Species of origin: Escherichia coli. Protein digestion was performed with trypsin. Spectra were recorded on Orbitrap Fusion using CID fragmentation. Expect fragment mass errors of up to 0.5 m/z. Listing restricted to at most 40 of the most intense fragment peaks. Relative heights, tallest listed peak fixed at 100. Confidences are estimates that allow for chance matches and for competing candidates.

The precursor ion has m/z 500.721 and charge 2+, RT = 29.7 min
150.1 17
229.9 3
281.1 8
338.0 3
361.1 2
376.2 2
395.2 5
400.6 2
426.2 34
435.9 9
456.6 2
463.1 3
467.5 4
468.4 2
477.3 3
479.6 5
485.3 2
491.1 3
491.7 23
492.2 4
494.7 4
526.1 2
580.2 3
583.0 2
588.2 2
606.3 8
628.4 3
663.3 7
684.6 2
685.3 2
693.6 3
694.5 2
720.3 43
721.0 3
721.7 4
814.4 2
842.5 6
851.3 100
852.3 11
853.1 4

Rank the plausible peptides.
(+229.16)-MGGMGGMM
P(correct): 99%

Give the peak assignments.
150.1  y1
281.1  y2
338.0  y3
361.1  b1
395.2  y4
491.7  precursor-H2O++
588.2  b4-H2O
606.3  b4
663.3  b5
720.3  b6
851.3  b7
852.3  b7 M+1

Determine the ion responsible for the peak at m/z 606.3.
The annotation at m/z 606.3 is b4, which stands for the first 4 residues (MGGM), charge 1+.

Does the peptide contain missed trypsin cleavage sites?
Missed sites: 0.

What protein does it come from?
Chaperonin GroEL (groEL, P0A6F7), residues 541 to 548.

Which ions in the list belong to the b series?
b1, b4, b5, b6 and b7.